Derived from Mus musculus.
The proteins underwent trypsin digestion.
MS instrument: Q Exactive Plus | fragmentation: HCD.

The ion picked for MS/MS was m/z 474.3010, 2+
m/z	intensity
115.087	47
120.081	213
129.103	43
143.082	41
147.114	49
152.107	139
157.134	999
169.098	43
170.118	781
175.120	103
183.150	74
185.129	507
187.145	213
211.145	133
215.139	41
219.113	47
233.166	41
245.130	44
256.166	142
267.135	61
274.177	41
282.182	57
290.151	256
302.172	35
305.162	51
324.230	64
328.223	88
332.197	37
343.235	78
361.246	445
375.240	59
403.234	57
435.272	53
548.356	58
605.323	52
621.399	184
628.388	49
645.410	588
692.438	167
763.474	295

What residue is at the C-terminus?
The residue is lysine (K).

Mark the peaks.
| m/z | ion |
|---|---|
| 147.114 | y1 +K |
| 361.246 | y2 +K(+86.04) |
| 621.399 | y4 +FL |
| 692.438 | y5 +A |
| 763.474 | y6 +A |
| 185.129 | b2 +AL |
| 256.166 | b3 +A |
| 129.103 | y1-H2O |
| 343.235 | y2-H2O |
| 157.134 | a2 |
| 115.087 | AA-CO internal |
| 143.082 | AA internal |
| 219.113 | AF internal |
| 290.151 | AAF internal |
| 328.223 | LK(+86.04) internal |
| 332.197 | AFL internal |
| 403.234 | LAAF internal |
| 120.081 | Imm-F |

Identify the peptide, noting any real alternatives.
ALAAFLK(+86.04)K
Probability correct: 0.90
Runners-up: none